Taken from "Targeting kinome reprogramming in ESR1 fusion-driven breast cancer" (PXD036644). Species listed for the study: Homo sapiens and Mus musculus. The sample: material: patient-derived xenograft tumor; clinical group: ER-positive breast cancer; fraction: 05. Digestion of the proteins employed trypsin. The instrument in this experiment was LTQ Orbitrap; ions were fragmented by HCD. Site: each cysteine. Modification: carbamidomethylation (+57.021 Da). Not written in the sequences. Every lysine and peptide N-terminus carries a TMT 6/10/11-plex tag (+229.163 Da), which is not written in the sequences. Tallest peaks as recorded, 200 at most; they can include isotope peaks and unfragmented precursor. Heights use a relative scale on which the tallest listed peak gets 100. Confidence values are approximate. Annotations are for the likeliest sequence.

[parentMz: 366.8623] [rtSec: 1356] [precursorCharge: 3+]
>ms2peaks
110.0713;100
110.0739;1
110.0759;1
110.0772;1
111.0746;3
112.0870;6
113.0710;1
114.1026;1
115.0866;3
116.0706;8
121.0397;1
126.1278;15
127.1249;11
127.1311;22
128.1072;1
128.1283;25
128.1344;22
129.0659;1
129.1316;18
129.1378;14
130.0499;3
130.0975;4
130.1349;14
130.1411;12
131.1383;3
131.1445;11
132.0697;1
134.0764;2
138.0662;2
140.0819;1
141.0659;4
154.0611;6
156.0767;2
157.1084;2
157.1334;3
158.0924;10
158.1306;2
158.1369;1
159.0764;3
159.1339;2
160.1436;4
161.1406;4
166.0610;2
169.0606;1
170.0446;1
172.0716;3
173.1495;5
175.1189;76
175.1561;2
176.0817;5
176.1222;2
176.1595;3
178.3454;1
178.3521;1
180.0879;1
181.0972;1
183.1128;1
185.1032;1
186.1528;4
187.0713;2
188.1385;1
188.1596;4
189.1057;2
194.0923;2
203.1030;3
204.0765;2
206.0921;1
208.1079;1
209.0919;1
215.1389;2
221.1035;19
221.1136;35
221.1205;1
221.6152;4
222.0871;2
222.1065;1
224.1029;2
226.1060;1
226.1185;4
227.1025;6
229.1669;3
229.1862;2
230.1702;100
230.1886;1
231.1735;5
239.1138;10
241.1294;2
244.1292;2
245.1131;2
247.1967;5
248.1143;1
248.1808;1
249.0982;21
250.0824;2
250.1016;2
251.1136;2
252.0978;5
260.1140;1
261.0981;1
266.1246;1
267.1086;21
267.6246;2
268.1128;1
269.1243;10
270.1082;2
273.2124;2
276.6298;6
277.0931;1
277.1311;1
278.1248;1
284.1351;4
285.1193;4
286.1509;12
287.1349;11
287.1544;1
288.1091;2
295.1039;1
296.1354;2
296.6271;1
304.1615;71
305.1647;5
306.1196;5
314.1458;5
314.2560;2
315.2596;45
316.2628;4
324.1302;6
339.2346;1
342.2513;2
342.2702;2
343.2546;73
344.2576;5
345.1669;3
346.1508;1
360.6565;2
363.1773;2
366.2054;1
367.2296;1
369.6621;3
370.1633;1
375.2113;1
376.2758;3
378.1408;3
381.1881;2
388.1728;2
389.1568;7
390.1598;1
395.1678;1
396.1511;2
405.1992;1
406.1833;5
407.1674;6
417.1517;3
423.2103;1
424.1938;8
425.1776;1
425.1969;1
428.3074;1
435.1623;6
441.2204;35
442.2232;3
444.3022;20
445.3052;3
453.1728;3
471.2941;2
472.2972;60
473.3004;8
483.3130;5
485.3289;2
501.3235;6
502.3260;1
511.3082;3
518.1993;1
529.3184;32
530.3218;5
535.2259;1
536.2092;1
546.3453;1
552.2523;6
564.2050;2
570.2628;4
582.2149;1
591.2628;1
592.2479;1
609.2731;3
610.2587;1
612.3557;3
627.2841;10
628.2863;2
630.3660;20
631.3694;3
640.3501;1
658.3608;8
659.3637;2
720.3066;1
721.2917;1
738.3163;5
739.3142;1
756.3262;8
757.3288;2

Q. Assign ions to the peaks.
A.
175.1189	y1
304.1615	y2
441.2204	y3
221.1136	y3²⁺
570.2628	y4
627.2841	y5
314.1458	y5²⁺
756.3262	y6
343.2546	b1
472.2972	b2
529.3184	b3
658.3608	b4
157.1084	y1-H2O
158.0924	y1-NH3
286.1509	y2-H2O
287.1349	y2-NH3
423.2103	y3-H2O
424.1938	y3-NH3
552.2523	y4-H2O
276.6298	y4-H2O²⁺
609.2731	y5-H2O
610.2587	y5-NH3
738.3163	y6-H2O
369.6621	y6-H2O²⁺
511.3082	b3-H2O
640.3501	b4-H2O
315.2596	a1
444.3022	a2
501.3235	a3
630.3660	a4
159.0764	int(EG-CO)
169.0606	int(EG-H2O)
187.0713	int(EG)
239.1138	int(EH-CO)
249.0982	int(EH-H2O)
267.1086	int(EH)
306.1196	int(GEH-H2O)
324.1302	int(GEH)
378.1408	int(EHE-H2O)
396.1511	int(EHE)
453.1728	int(EGEH)
110.0713	imm(H)
112.0870	imm(R-NH3)
230.1702	intact tag
126.1278	reporter ion
127.1249	reporter ion
127.1311	reporter ion
128.1283	reporter ion
128.1344	reporter ion
129.1316	reporter ion
129.1378	reporter ion
130.1349	reporter ion
130.1411	reporter ion
131.1383	reporter ion
131.1445	reporter ion
176.1222	y1 iso1
221.6152	y3²⁺ iso1
231.1735	intact tag iso1
250.1016	int(EH-H2O) iso1
268.1128	int(EH) iso1
277.1311	y4-H2O²⁺ iso1
287.1544	y2-H2O iso1
305.1647	y2 iso1
316.2628	a1 iso1
344.2576	b1 iso1
370.1633	y6-H2O²⁺ iso1
425.1969	y3-NH3 iso1
442.2232	y3 iso1
445.3052	a2 iso1
473.3004	b2 iso1
502.3260	a3 iso1
530.3218	b3 iso1
628.2863	y5 iso1
631.3694	a4 iso1
659.3637	b4 iso1
739.3142	y6-H2O iso1
757.3288	y6 iso1

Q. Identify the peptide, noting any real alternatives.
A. {"LEGEHER": "secure, 99%"}

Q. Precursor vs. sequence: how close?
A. -1.6 ppm, based on a calculated m/z of 366.8629.

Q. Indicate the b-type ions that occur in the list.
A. b1, b2, b3 and b4.